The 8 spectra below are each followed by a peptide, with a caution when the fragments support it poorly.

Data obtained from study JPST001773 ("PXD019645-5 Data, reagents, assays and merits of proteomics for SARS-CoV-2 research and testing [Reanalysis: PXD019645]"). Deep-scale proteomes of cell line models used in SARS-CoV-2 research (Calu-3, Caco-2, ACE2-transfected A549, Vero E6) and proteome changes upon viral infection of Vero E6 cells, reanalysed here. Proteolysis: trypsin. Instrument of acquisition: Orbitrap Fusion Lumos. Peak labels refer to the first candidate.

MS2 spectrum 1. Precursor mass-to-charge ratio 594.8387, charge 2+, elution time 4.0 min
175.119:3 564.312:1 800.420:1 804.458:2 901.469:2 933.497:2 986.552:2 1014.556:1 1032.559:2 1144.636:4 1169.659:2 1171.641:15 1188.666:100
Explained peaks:
- y1 +R, 175.119
- y7, 804.458
- y8 +E, 933.497
- y9 +V, 1032.559
- b7, 800.420
- b8 +T, 901.469
- b9 +L, 1014.556
- parent, 1188.666
Possible peptides:
1. RVETVSQTLR (strong)
Formula: C49H89N17O17
Measured neutral mass: 1187.663 Da

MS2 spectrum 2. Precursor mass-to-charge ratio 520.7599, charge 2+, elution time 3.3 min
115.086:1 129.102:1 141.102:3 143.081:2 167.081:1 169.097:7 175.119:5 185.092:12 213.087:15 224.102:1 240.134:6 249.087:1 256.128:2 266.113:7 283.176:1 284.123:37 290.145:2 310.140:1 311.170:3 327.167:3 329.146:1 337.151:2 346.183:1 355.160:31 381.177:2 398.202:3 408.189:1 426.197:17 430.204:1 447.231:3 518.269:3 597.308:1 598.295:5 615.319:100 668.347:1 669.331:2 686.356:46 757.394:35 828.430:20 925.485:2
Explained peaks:
- y1 +R, 175.119
- y3 +GN, 346.183
- y4 +T, 447.231
- y5 +A, 518.269
- y6 +P, 615.319
- y7 +A, 686.356
- y8 +A, 757.394
- y9 +A, 828.430
- y10 +P, 925.485
- b2 +DP, 213.087
- b3 +A, 284.123
- b4 +A, 355.160
- b5 +A, 426.197
- y4-NH3, 430.204
- y6-H2O, 597.308
- y6-NH3, 598.295
- y7-H2O, 668.347
- y7-NH3, 669.331
- b3-H2O, 266.113
- b4-H2O, 337.151
- b5-H2O, 408.189
- a2, 185.092
- a3, 256.128
- a4, 327.167
- a5, 398.202
- int. AA-CO, 115.086
- int. PA-CO, 141.102
- int. AA, 143.081
- int. PA, 169.097
- int. PAA, 240.134
- int. PAAA, 311.170
Possible peptides:
1. DPAAAPATGNR (very strong)
Formula: C42H69N15O16
Measured neutral mass: 1039.505 Da

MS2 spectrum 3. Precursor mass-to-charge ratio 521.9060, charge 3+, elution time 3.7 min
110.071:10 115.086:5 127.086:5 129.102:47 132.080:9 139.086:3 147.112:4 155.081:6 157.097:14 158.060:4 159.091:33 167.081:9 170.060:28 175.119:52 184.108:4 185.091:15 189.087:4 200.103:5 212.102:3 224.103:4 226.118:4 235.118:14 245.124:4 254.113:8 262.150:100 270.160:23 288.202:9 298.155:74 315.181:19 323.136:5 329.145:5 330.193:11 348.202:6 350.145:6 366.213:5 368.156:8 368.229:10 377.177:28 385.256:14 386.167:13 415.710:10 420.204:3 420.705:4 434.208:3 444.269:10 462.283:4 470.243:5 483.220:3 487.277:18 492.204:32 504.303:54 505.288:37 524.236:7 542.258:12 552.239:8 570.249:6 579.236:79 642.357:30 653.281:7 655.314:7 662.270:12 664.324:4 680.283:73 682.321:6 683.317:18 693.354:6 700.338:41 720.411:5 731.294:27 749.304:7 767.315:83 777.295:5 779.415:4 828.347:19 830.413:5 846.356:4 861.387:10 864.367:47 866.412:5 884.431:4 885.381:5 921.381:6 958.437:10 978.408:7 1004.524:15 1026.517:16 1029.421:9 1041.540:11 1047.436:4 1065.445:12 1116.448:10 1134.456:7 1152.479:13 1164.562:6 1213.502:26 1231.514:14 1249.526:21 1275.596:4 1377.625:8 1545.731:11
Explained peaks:
- y1 +R, 175.119
- y2 +S, 262.150
- y3 +D, 377.177
- y4 +D, 492.204
- y5 +S, 579.236
- y6 +T, 680.283
- y7 +S, 767.315
- y8 +P, 864.367
- y9 +G, 921.381
- y10 +G, 978.408
- y11 +S, 1065.445
- y12 +S, 1152.479
- y13 +P, 1249.526
- y14 +K, 1377.625
- b2 +WK, 315.181
- b7, 700.338
- b9 +PS, 884.431
- y2-NH3, 245.124
- y6-H2O, 662.270
- y7-H2O, 749.304
- y8-H2O, 846.356
- y11-H2O, 1047.436
- y12-H2O, 1134.456
- y13-H2O, 1231.514
- b2-NH3, 298.155
- b7-NH3, 683.317
- b9-H2O, 866.412
- int. GP-CO, 127.086
- int. GP, 155.081
- int. PS-CO, 157.097
- int. PS-H2O, 167.081
- int. PS, 185.091
- int. ST, 189.087
- int. GGP, 212.102
- int. PSSG, 329.145
- int. PSSGG, 386.167
- int. PSSGGP, 483.220
- imm W, 159.091
Possible peptides:
1. WKPSSGGPSTSDDSR (very strong)
Formula: C64H98N20O26
Measured neutral mass: 1562.696 Da

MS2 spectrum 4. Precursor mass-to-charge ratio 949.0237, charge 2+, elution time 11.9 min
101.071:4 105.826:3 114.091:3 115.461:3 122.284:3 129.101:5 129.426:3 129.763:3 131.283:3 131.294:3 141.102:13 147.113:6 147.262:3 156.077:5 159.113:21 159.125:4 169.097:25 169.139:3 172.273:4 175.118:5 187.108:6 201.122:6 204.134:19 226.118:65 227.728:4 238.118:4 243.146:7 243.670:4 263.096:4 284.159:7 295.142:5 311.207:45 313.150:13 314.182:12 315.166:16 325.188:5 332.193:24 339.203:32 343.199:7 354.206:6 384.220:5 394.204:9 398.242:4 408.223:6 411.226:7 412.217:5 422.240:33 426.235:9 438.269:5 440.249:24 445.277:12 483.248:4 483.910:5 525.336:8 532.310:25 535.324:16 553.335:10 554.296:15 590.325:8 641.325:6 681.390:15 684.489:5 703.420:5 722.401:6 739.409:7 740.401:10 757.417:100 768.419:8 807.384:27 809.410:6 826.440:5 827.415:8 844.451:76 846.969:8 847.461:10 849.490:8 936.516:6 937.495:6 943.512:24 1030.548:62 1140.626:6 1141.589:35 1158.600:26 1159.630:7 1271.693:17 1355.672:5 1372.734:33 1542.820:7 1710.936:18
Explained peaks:
- y1 +K, 147.113
- y2 +G, 204.134
- y3 +Q, 332.193
- y4 +L, 445.277
- y5 +S, 532.310
- y7 +PQ, 757.417
- y8 +S, 844.451
- y9 +V, 943.512
- y10 +S, 1030.548
- y11 +Q, 1158.600
- y12 +L, 1271.693
- y13 +T, 1372.734
- y17, 1710.936
- b2 +SV, 187.108
- b3 +P, 284.159
- b5 +AG, 412.217
- b12, 1140.626
- y1-H2O, 129.101
- y3-H2O, 314.182
- y3-NH3, 315.166
- y7-H2O, 739.409
- y7-NH3, 740.401
- y8-H2O, 826.440
- y8-NH3, 827.415
- y11-NH3, 1141.589
- y17-H2O++, 846.969
- y17-NH3++, 847.461
- b2-H2O, 169.097
- b5-H2O, 394.204
- b9-H2O, 849.490
- b10-H2O, 936.516
- b10-NH3, 937.495
- a2, 159.113
- int. SL, 201.122
- int. PQ, 226.118
- int. SPQ-H2O, 295.142
- int. SPQ, 313.150
- int. VPAG, 325.188
- int. PAGL, 339.203
- int. TLQ, 343.199
- int. PQSL, 426.235
- int. PAGLT, 440.249
- int. PAGLTL, 553.335
- int. PQSLQ, 554.296
- imm Q, 101.071
Possible peptides:
1. SVPAGLTLQSVSPQSLQGK (very strong)
Formula: C82H141N23O28
Measured neutral mass: 1896.033 Da

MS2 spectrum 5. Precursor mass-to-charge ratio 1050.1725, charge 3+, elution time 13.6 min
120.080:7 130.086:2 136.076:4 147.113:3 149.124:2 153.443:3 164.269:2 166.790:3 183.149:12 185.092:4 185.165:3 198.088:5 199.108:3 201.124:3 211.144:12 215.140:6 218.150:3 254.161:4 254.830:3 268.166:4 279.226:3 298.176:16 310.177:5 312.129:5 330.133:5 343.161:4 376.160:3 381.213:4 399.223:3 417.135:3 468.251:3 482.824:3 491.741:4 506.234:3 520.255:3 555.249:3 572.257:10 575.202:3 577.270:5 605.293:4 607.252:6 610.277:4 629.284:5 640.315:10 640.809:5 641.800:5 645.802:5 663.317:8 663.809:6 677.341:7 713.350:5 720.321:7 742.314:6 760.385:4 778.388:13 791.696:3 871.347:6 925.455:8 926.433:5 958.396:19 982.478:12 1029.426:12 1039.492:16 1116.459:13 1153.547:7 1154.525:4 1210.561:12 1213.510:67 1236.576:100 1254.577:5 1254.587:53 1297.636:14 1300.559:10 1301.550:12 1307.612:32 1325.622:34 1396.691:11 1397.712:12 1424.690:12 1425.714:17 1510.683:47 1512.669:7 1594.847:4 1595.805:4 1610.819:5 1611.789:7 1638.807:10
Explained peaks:
- y1 +K, 147.113
- y2 +Y, 310.177
- y3 +A, 381.213
- y4 +S, 468.251
- y6 +NC(cam), 742.314
- y7 +E, 871.347
- y8 +S, 958.396
- y9 +A, 1029.426
- y10 +S, 1116.459
- y11 +P, 1213.510
- y11++, 607.252
- y12 +S, 1300.559
- y14 +PL, 1510.683
- y24++, 1236.576
- b2 +RP, 254.161
- b5 +EFF, 677.341
- b6 +T, 778.388
- b7 +F, 925.455
- b8 +G, 982.478
- b8++, 491.741
- b9 +G, 1039.492
- b9++, 520.255
- b10 +N, 1153.547
- b10++, 577.270
- b11 +T, 1254.587
- b12 +A, 1325.622
- b12++, 663.317
- b13 +V, 1424.690
- b15 +LT, 1638.807
- y1-NH3, 130.086
- y5-H2O, 610.277
- b6-H2O, 760.385
- b12-H2O, 1307.612
- a12, 1297.636
- a13, 1396.691
- a15, 1610.819
- int. PL-CO, 183.149
- int. SP, 185.092
- int. TP, 199.108
- int. LS, 201.124
- int. PL, 211.144
- int. LT, 215.140
- int. PLS, 298.176
- int. SPSA, 343.161
- int. FGGN, 376.160
- int. TPLS, 399.223
- imm F, 120.080
- imm Y, 136.076
Possible peptides:
1. RPEFFTFGGNTAVLTPLSPSASENC(cam)SAYK (very strong)
Formula: C140H210N36O45S
Measured neutral mass: 3147.496 Da

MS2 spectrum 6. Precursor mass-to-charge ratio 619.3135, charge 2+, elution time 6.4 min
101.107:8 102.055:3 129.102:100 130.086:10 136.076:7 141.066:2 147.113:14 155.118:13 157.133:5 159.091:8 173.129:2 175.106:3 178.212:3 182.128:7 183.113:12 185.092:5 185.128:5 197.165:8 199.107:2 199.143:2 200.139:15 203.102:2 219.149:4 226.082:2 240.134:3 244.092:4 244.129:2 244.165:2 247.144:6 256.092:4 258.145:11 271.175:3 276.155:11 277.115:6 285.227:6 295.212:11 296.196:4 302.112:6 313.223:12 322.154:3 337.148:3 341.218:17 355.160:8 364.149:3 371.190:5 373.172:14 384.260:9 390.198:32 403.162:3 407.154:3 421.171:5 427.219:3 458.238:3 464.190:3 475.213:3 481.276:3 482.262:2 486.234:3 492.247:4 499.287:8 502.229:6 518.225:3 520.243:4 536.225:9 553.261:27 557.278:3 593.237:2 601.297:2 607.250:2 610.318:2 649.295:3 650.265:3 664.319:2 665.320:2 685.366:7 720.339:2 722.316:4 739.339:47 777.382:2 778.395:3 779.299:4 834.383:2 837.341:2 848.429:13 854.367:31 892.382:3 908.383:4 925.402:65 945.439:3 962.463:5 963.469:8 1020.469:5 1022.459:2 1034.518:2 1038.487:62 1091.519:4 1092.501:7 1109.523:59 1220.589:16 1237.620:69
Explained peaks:
- y1 +K, 147.113
- y2 +E, 276.155
- y3 +N, 390.198
- y4 +Y, 553.261
- y5 +W, 739.339
- y6 +D, 854.367
- y7 +A, 925.402
- y8 +I, 1038.487
- y9 +A, 1109.523
- b2 +KA, 200.139
- b3 +I, 313.223
- b4 +A, 384.260
- b5 +D, 499.287
- b6 +W, 685.366
- b7 +Y, 848.429
- b8 +N, 962.463
- b9 +E, 1091.519
- y1-H2O, 129.102
- y1-NH3, 130.086
- y2-H2O, 258.145
- y3-NH3, 373.172
- y5-NH3, 722.316
- y6-NH3, 837.341
- y7-NH3, 908.383
- y8-H2O, 1020.469
- y9-NH3, 1092.501
- b2-H2O, 182.128
- b2-NH3, 183.113
- b3-H2O, 295.212
- b3-NH3, 296.196
- b5-H2O, 481.276
- b5-NH3, 482.262
- b8-NH3, 945.439
- a1, 101.107
- a3, 285.227
- parent, 1237.620
- int. AI-CO, 157.133
- int. AI, 185.128
- int. NE-H2O, 226.082
- int. NE, 244.092
- int. DW, 302.112
- int. AIAD, 371.190
- int. YNE, 407.154
- int. WYN, 464.190
- int. IADW, 486.234
- int. WYNE, 593.237
- imm E, 102.055
- imm Y, 136.076
- imm W, 159.091
Possible peptides:
1. KAIADWYNEK (very strong)
Formula: C57H84N14O17
Measured neutral mass: 1236.612 Da

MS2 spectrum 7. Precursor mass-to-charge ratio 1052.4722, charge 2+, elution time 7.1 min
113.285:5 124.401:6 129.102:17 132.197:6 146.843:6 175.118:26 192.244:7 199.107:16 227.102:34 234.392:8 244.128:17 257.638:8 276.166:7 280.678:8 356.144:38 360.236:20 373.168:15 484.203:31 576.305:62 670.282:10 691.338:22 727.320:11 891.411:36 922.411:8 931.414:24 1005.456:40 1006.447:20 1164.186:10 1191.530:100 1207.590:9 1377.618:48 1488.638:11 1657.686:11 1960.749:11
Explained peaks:
- y1 +R, 175.118
- y3 +GK, 360.236
- y5 +SE, 576.305
- y6 +D, 691.338
- y8 +AE, 891.411
- y9 +N, 1005.456
- y10 +W, 1191.530
- y11 +W, 1377.618
- b2 +DK, 244.128
- b6, 727.320
- y12-NH3, 1488.638
- y15-NH3++, 922.411
- b2-NH3, 227.102
- int. PEE, 356.144
- int. PEEQ, 484.203
- int. PEEQW, 670.282
Possible peptides:
1. DKPEEQWWNAEDSEGKR (very strong)
Formula: C90H130N26O33
Measured neutral mass: 2102.930 Da

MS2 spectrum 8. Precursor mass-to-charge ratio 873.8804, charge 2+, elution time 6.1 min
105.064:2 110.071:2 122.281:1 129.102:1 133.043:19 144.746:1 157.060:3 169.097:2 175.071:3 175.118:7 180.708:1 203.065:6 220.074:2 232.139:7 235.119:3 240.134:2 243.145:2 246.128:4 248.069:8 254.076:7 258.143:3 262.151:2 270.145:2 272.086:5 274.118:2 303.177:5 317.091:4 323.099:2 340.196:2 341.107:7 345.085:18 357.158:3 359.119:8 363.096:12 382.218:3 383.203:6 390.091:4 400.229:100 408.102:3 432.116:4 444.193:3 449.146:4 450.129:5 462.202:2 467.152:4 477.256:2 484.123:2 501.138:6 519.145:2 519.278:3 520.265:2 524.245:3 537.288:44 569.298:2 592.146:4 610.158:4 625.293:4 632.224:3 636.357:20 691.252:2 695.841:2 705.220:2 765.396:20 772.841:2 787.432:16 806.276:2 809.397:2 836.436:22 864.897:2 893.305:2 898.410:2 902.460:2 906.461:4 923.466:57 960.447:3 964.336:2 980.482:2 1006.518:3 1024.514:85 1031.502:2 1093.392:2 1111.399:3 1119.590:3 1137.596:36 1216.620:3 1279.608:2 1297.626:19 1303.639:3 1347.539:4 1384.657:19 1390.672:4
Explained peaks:
- y11, 1297.626
- y12 +S, 1384.657
- b2 +C(cam)S, 248.069
- b3 +D, 363.096
- b4 +S, 450.129
- y11-H2O, 1279.608
- b3-H2O, 345.085
- b4-H2O, 432.116
- a1, 133.043
- a2, 220.074
Possible peptides:
1. C(cam)SDSGEEAEKEFIFV (moderate)
Measured neutral mass: 1745.746 Da